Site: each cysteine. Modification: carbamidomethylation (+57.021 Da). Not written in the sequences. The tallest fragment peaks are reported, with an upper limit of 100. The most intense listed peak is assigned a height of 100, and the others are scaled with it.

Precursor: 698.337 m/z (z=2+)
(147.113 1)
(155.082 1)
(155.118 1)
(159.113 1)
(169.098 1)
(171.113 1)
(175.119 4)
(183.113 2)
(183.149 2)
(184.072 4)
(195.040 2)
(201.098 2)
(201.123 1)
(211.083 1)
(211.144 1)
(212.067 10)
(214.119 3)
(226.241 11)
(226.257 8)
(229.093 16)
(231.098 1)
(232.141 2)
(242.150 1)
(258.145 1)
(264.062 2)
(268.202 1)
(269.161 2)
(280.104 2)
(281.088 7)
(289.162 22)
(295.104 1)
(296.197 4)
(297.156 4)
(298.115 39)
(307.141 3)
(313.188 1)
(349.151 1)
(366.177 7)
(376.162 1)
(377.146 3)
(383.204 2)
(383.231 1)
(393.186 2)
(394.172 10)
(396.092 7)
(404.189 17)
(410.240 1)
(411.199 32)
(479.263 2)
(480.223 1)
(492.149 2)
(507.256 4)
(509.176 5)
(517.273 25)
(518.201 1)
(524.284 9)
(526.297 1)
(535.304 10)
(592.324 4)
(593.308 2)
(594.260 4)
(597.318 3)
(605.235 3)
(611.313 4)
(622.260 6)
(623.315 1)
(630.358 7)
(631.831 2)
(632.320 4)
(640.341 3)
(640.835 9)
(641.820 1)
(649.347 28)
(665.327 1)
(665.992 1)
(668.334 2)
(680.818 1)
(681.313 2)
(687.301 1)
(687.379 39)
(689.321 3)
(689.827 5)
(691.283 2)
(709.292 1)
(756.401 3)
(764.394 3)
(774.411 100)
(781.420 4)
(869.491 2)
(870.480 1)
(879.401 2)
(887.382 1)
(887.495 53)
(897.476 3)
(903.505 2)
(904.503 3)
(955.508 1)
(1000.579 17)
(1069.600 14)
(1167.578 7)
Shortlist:
1. NNS[+79.9663]LLSGIIDGGR: 0.99
Mods: phosphorylation on S3 | Formula: C54H95N18O23P | Theoretical neutral mass: 1394.6555 Da | Bonds covered: 11 of 12 | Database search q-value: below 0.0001 | Observed mass: 1394.659 Da | Stretches of unproven order: none
Marked peaks:
175.119 y1
232.141 y2
289.162 y3
404.189 y4
517.273 y5
630.358 y6
687.379 y7
774.411 y8
887.495 y9
1000.579 y10
1167.578 y11
229.093 b2
396.092 b3
509.176 b4
622.260 b5
709.292 b6
879.401 b8
756.401 y8-H2O
869.491 y9-H2O
1069.600 y11-H3PO4
535.304 y11-H3PO4(2+)
592.324 y12-H3PO4(2+)
211.083 b2-H2O
212.067 b2-NH3
298.115 b3-H3PO4
411.199 b4-H3PO4
492.149 b4-NH3
524.284 b5-H3PO4
605.235 b5-NH3
611.313 b6-H3PO4
691.283 b6-H2O
668.334 b7-H3PO4
781.420 b8-H3PO4
201.098 a2
649.347 parent-H3PO4(2+)
689.827 parent-NH3(2+)
171.113 int(GI)
183.113 int(LS-H2O)
201.123 int(LS)
258.145 int(LSG)
281.088 int(S[+79.9663]L)
376.162 int(S[+79.9663]LL-H2O)
394.172 int(S[+79.9663]LL)

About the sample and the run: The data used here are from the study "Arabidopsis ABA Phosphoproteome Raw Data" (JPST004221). Organism(s): Arabidopsis thaliana. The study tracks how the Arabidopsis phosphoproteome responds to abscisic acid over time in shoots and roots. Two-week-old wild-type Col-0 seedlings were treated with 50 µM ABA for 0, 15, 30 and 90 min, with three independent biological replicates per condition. The sample: strain: Col-0; genotype: wild type; material: shoot; treatment: abscisic acid (ABA); dose: 50 µM; time: 90 min; extract: phosphopeptide enrichment (HAMMOC). Digestion enzyme: trypsin. Fragment spectra were generated by HCD and measured on Q Exactive.